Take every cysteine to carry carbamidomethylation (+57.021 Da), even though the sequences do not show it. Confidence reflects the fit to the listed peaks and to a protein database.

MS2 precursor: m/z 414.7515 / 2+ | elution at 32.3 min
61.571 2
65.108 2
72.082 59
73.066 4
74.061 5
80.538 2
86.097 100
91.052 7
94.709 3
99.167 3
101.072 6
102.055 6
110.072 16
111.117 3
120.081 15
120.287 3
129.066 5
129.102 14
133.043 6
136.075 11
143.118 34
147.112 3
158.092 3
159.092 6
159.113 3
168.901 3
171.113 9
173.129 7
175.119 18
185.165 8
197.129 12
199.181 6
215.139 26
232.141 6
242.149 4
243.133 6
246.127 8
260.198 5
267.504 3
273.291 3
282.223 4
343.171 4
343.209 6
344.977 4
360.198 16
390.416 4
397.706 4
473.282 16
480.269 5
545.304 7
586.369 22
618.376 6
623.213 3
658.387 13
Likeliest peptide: EILLQGR (prob. 0.98)
Formula: C36H65N11O11 | Backbone bonds with an ion: 5 of 6 | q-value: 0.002 | Source protein: Protein Aster-A (Gramd1a, Q8VEF1) | Protein positions: 119-125 | Organism: Mus musculus | Measured neutral mass: 827.488 Da | Stretches of unproven order: E1-I2
Assigned peaks:
y1 175.12
y2 232.14
y3 360.20
y4 473.28
y5 586.37
b2 243.13
y1-NH3 158.09
y3-NH3 343.17
a1 102.06
a2 215.14
int. LQ 242.15
L/I immonium 86.10
Q immonium 101.07

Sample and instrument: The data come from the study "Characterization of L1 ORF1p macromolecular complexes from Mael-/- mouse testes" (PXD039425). The sample was prepared from Mus musculus. Experimental condition: strain: C57BL/6; material: testis extract; genotype: Mael knockout; time: 3 months of age; treatment: anti-ORF1p immunoprecipitation; extract: 300 mM KCl wash; rnase treatment: none. enzyme=trypsin. The mass spectrometer used was Q Exactive, with HCD as the fragmentation method.